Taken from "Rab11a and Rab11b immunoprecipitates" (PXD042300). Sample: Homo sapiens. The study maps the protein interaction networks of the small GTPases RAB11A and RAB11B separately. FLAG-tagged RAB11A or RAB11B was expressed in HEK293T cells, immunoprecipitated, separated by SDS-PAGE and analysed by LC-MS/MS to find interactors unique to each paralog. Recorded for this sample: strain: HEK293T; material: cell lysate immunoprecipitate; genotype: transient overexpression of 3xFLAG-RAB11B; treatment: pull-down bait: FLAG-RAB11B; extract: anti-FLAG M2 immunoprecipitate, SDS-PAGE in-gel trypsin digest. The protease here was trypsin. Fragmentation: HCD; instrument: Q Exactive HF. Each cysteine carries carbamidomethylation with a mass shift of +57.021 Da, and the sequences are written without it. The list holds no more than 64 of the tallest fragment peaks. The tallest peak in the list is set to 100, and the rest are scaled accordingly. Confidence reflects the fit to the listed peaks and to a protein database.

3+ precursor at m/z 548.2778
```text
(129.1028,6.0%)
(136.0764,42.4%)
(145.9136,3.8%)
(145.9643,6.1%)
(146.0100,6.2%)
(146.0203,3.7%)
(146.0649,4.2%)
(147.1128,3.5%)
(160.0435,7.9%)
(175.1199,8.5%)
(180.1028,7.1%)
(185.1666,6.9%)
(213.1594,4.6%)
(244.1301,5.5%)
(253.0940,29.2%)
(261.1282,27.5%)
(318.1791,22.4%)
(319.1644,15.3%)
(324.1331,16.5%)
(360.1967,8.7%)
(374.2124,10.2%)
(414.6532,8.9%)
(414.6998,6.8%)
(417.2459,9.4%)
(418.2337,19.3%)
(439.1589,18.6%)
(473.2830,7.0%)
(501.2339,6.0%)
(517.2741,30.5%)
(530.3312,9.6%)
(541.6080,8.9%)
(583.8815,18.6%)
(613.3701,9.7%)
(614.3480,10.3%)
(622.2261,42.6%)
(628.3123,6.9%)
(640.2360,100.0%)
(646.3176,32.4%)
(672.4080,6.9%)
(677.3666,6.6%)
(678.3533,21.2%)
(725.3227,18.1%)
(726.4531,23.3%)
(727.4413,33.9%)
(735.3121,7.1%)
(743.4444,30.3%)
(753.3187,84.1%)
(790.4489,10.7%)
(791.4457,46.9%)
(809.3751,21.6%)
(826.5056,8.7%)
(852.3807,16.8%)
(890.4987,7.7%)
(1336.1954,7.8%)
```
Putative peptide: DHADSNIVIM(ox)LVGN(deam)K (medium); DHADSNIVIM(ox)LVGNK as its M+1 isotope (very low)
Measured neutral mass: 1641.812 Da
Labelled peaks (first sequence): y1 (147.1128); y3 (319.1644); y4 (418.2337); y6 (678.3533); y7 (791.4457); y8 (890.4987); b2 (253.0940); b3 (324.1331); b4 (439.1589); b6 (640.2360); b7 (753.3187); b8 (852.3807); y1-18 (129.1028); y2-18 (244.1301); y7-64 (727.4413); y8-64 (826.5056); b6-18 (622.2261); b7-18 (735.3121); a7 (725.3227); IV-28 internal (185.1666); IV internal (213.1594); IM(ox) internal (261.1282); VIM(ox) internal (360.1967); IM(ox)L internal (374.2124); IVIM(ox) internal (473.2830)